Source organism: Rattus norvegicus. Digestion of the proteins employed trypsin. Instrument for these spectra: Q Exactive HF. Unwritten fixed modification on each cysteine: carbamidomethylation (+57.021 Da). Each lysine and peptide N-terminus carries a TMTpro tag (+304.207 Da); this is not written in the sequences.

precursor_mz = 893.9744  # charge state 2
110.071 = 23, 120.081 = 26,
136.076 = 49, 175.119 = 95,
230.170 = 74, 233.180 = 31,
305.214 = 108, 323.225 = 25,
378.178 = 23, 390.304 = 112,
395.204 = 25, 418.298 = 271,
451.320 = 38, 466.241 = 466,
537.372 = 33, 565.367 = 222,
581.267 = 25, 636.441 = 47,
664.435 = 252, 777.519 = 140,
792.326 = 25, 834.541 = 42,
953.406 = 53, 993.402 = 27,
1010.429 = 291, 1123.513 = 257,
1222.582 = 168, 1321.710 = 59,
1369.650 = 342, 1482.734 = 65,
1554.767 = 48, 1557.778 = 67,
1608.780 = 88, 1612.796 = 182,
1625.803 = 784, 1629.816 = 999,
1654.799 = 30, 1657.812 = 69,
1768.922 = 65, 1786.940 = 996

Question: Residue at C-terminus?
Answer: Arginine, R.

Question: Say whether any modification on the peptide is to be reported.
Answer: Negative.

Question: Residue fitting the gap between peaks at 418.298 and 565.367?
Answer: Between the peaks lies a gap of 147.069, matching phenylalanine (F), for which the residue mass is 147.068.

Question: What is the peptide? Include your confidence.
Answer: {"LFVIGGSNNDAGYR": "99%"}

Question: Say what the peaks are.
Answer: 120.081 -> immonium F; 136.076 -> immonium Y; 175.119 -> y1; 305.214 -> cleaved tag; 378.178 -> y3-NH3; 390.304 -> a1; 395.204 -> y3; 418.298 -> b1; 466.241 -> y4; 537.372 -> a2; 565.367 -> b2; 581.267 -> y5; 636.441 -> a3; 664.435 -> b3; 777.519 -> b4; 792.326 -> y7-NH3; 834.541 -> b5; 953.406 -> y9; 993.402 -> y10-NH3; 1010.429 -> y10; 1123.513 -> y11; 1222.582 -> y12; 1321.710 -> b10; 1369.650 -> y13; 1786.940 -> precursor

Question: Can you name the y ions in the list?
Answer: y1, y3, y4, y5, y9, y10, y11, y12 and y13.

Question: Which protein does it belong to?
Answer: Kelch-like protein 22 (Klhl22, D3ZZC3), residues 495 to 508.

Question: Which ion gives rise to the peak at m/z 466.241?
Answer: m/z 466.241: y4, the last 4 residues (AGYR), charge 1+.

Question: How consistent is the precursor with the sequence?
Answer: The mass error is +0.5 ppm, as the calculated m/z is 893.9740.